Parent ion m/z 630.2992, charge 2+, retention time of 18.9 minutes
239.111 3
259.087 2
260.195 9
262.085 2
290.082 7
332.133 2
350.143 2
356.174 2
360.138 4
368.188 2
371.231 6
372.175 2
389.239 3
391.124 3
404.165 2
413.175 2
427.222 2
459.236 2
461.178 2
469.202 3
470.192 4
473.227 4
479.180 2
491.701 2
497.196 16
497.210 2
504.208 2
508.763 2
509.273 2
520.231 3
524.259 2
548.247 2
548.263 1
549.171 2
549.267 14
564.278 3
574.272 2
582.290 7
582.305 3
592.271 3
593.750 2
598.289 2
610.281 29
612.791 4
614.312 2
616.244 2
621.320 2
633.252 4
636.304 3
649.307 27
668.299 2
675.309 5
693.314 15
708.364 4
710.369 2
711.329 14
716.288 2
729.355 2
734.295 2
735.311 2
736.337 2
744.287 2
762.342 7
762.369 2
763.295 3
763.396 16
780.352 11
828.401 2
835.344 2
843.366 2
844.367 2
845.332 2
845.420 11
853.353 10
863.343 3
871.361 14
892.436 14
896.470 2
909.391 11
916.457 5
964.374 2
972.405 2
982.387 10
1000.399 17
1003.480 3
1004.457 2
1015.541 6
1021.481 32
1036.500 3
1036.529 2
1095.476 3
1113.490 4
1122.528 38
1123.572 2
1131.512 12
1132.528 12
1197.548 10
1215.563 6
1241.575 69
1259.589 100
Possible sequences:
  HTEEITC(cam)ELK (99%)
Modifications: carbamidomethylation on C7 | Formula: C52H86N14O20S | Calculated monoisotopic mass: 1258.5864 Da | Precursor error: -2.0 ppm | Share of listed intensity explained: 56% | Bond coverage: 9 of 9 | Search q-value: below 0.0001 | Protein match: Complement factor H like 5 (cfhl5, A0A6P6M5K1) | Stretches of unproven order: none
Peak annotations: 260.195 -> y2 | 389.239 -> y3 | 549.267 -> y4 | 763.396 -> y6 | 892.436 -> y7 | 1021.481 -> y8 | 1122.528 -> y9 | 239.111 -> b2 | 497.196 -> b4 | 610.281 -> b5 | 711.329 -> b6 | 871.361 -> b7 | 1000.399 -> b8 | 1113.490 -> b9 | 371.231 -> y3-H2O | 1003.480 -> y8-H2O | 1004.457 -> y8-NH3 | 350.143 -> b3-H2O | 479.180 -> b4-H2O | 592.271 -> b5-H2O | 693.314 -> b6-H2O | 853.353 -> b7-H2O | 982.387 -> b8-H2O | 491.701 -> b8-H2O^2 | 1095.476 -> b9-H2O | 548.247 -> b9-H2O^2 | 469.202 -> a4 | 843.366 -> a7 | 972.405 -> a8 | 1259.589 -> precursor | 360.138 -> int. TEE | 372.175 -> int. EEI | 391.124 -> int. TC(cam)E | 504.208 -> int. EITC(cam)

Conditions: Protein cleavage by trypsin. Which instrument? timsTOF Pro.